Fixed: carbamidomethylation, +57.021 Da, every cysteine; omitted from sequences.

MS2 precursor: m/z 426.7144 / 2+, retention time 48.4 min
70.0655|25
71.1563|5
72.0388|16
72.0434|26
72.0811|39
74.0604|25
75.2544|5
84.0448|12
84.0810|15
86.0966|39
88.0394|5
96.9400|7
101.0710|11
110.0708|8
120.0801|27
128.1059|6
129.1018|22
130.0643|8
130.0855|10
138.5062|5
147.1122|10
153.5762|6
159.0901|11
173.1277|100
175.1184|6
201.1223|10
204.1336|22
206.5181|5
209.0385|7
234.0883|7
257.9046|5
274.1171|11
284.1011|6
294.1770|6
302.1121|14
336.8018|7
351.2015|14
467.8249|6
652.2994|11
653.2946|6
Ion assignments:
72.0811: immonium V
74.0604: a1
84.0810: immonium K-NH3
88.0394: immonium D
120.0801: immonium F
129.1018: y1-H2O
130.0855: y1-NH3
147.1122: y1
159.0901: immonium W
173.1277: a2
201.1223: b2
204.1336: y2
274.1171: internal DW-CO
302.1121: internal DW
351.2015: y3
652.2994: y5
Rank 1: TVDWFGK
Confidence: 0.30
Runners-up: SLDWFGK 0.25

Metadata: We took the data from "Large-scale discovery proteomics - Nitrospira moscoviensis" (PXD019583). Sample from Nitrospira moscoviensis. Sample conditions: run type: fraction series; strain: M-1; genome: NZ_CP011801.1; material: cells; medium: NOB mineral salts medium with nitrite; setting: membrane bioreactor, steady state; extract: soluble protein fraction, high pH reversed-phase fractionated; fraction: high pH fraction 5. The proteins underwent trypsin digestion. Data were collected on Q Exactive.